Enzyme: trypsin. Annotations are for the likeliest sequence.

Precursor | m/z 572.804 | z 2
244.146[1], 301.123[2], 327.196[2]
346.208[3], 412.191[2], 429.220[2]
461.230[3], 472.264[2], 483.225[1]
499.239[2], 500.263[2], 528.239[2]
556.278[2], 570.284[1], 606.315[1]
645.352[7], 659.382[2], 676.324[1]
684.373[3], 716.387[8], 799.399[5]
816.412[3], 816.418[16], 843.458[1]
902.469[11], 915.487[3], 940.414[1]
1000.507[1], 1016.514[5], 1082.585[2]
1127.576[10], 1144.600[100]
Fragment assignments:
346.21 → y4
412.19 → b3-NH3
429.22 → b3
461.23 → y5
472.26 → a4
483.23 → b4-NH3
500.26 → b4
645.35 → y7
684.37 → b6
716.39 → y8
799.40 → b7
902.47 → y9
1016.51 → y10
1144.60 → precursor
Interpretation: KNWAAIDAGAK
Confidence in the match: 0.99
Modifications: none
Chemical formula: C51H81N15O15
Calculated mass: 1143.6037 Da
Share of listed intensity explained: 75%
Bonds covered: 6 of 10
Observed mass: 1143.593 Da
Order not shown by the fragments: A5-I6, A8-K11